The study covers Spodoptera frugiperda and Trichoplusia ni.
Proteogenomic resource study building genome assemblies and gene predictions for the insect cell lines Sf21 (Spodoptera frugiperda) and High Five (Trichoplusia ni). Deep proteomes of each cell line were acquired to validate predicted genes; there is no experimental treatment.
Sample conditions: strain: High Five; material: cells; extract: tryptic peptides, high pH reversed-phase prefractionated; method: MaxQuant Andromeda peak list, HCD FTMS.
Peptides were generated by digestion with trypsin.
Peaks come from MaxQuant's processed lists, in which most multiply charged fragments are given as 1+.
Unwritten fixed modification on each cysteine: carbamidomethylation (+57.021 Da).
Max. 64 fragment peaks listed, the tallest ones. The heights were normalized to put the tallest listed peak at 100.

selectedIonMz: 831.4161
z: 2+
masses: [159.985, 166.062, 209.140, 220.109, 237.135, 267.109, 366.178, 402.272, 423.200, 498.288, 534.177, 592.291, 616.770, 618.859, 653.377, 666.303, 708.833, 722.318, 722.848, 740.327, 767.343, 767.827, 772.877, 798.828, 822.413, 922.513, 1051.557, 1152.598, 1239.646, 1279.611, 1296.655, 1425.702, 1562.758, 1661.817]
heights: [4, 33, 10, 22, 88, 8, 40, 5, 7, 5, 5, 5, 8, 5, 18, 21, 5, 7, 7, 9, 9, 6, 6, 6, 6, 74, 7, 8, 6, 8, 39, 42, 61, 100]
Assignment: VHEGSTEPATHNALAK
Match probability: 0.99
Not ruled out: none close
Molecular formula: C70H112N22O25
Monoisotopic mass: 1660.8169 Da
Precursor mass error: +0.5 ppm
Share of listed intensity explained: 68%
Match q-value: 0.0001
Stretches of unproven order: P8-T10, H11-N12, A15-K16
Peak identities: a2 = 209.14; b2 = 237.14; int. HE = 267.11; b3 = 366.18; y4 = 402.27; b4 = 423.20; y6 = 653.38; b13²⁺ = 666.30; b7-H2O = 722.32; b14²⁺ = 722.85; b7 = 740.33; y15-H2O²⁺ = 772.88; p-H2O²⁺ = 822.41; y9 = 922.51; y10 = 1051.56; y11 = 1152.60; y12 = 1239.65; y13 = 1296.66; y14 = 1425.70; y15 = 1562.76